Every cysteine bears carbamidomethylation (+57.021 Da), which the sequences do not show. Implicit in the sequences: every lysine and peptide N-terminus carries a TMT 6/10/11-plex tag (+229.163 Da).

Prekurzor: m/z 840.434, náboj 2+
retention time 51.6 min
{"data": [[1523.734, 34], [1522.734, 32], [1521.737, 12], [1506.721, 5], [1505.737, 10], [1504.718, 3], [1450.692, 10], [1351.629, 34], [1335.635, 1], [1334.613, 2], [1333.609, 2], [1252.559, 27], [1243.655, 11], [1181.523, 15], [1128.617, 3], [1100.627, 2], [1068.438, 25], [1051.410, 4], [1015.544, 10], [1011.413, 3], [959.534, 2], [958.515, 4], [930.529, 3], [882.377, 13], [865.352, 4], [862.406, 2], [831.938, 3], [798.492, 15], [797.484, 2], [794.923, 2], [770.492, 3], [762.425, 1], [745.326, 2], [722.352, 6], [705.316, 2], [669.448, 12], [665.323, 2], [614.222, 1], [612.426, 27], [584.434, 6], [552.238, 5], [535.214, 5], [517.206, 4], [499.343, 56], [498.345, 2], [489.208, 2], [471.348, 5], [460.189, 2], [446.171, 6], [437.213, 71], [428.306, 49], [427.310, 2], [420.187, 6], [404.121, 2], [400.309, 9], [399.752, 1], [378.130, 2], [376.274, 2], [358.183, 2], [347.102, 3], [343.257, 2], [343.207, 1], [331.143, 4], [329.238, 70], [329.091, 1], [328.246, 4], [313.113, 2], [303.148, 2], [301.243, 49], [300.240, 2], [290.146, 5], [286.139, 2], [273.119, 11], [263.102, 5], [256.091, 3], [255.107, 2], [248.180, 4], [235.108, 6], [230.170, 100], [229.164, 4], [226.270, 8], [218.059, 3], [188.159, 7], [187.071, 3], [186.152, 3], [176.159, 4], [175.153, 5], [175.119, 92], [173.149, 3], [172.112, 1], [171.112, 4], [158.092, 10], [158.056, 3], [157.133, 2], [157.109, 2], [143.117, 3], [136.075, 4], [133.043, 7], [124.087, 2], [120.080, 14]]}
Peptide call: VVAIGECGLDFDR (confident)
Mods: only the fixed ones
Chemical formula: C70[13C]4H119N18[15N]O23S
Calculated monoisotopic mass: 1678.8551 Da
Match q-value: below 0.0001
Source protein: Deoxyribonuclease TATDN1 (TATDN1, Q6P1N9)
Residues: 107-119
Protein's organism: Homo sapiens
Measured neutral mass: 1678.853 Da
Explained peaks:
y(1): 175.119
y(2): 290.146
y(3): 437.213
y(4): 552.238
y(5): 665.323
y(7): 882.377
y(8): 1011.413
y(9): 1068.438
y(10): 1181.523
y(11): 1252.559
y(12): 1351.629
b(1): 329.238
b(2): 428.306
b(3): 499.343
b(4): 612.426
b(5): 669.448
b(6): 798.492
b(7): 958.515
b(8): 1015.544
b(9): 1128.617
b(10): 1243.655
b(12): 1505.737
y(1)-18: 157.109
y(1)-17: 158.092
y(2)-17: 273.119
y(3)-17: 420.187
y(4)-17: 535.214
y(6)-17: 705.316
y(7)-17: 865.352
y(9)-17: 1051.410
y(12)-18: 1333.609
a(1): 301.243
a(2): 400.309
a(3): 471.348
a(4): 584.434
a(6): 770.492
a(7): 930.529
a(9): 1100.627
int. VA-28: 143.117
int. VA: 171.112
int. GE: 187.071
int. CG: 218.059
int. DF-28: 235.108
int. DF: 263.102
int. GLD: 286.139
int. GEC-18: 329.091
int. CGL: 331.143
int. GEC: 347.102
int. DFD: 378.130
int. GECG: 404.121
int. CGLD: 446.171
imm. F: 120.080
imm. C(cam): 133.043
cleaved tag: 230.170
y(12)-18 M+1: 1334.613

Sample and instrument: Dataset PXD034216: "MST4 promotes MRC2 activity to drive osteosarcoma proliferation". Sample source (organism): Homo sapiens. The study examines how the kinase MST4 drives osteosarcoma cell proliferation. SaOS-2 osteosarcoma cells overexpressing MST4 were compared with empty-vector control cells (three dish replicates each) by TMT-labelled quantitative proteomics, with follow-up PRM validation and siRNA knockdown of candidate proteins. Conditions of this sample: strain: SaOS-2; material: osteosarcoma cells; tmt mix: MST4 overexpression and empty vector control, three replicates each. The digestion used trypsin. The instrument in this experiment was Orbitrap Fusion; ions were fragmented by HCD.